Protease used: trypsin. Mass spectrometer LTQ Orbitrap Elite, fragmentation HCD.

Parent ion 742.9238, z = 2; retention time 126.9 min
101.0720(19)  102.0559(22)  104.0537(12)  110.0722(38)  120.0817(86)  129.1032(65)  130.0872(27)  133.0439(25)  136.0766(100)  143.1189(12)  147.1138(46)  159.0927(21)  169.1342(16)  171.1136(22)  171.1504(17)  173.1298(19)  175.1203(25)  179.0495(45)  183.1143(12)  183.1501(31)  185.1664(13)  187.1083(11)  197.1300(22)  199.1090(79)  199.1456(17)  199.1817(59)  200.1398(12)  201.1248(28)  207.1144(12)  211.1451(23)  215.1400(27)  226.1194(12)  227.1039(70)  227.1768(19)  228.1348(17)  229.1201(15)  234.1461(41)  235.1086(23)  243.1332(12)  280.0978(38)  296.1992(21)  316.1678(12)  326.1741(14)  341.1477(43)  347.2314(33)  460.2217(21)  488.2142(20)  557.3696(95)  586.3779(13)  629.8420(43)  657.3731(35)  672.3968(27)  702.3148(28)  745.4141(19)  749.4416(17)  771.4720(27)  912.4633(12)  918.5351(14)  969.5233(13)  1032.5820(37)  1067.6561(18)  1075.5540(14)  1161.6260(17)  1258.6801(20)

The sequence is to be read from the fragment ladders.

The precursor sits at m/z 742.9238 with charge 2+, so the neutral mass is 1483.833 Da.

Stepping through the y ions from the C-terminus, beginning from water plus a proton (19.018):
y1 147.1138: +128.0960 = K
y2 234.1461: +87.0323 = S
y3 347.2314: +113.0853 = L/I
y5 557.3696: +210.1382 = a gap that could be L/I + P
y6 672.3968: +115.0272 = D
y7 771.4720: +99.0752 = V
y8 918.5351: +147.0631 = F
y9 1032.5820: +114.0469 = N
y10 1161.6260: +129.0440 = E
y11 1258.6801: +97.0541 = P
Step from the last y ion to MH+: 226.16 = possibly L/I + L/I

These steps get as far as <gap 226.16>PENFVD<gap 210.1382>LSK, leaving the gaps open. Leu and Ile weigh the same, so both are written L.

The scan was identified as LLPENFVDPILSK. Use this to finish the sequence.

Gap 226.16 -> LL (226.168)
Gap 210.1382 -> PI (210.137)
The whole peptide comes to 1483.829 Da, against 1483.833 measured.

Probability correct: 99%
Explained peaks:
ion	m/z
immonium E	102.0559
immonium F	120.0817
y(1)-H2O	129.1032
y(1)-NH3	130.0872
y(1)	147.1138
a(2)	199.1817
b(2)	227.1768
y(2)	234.1461
internal-DPI	326.1741
internal-PEN	341.1477
y(3)	347.2314
internal-PENF	488.2142
y(5)	557.3696
y(11)++	629.8420
y(6)	672.3968
internal-PENFVD	702.3148
y(7)	771.4720
y(8)	918.5351
y(9)	1032.5820
y(10)	1161.6260
y(11)	1258.6801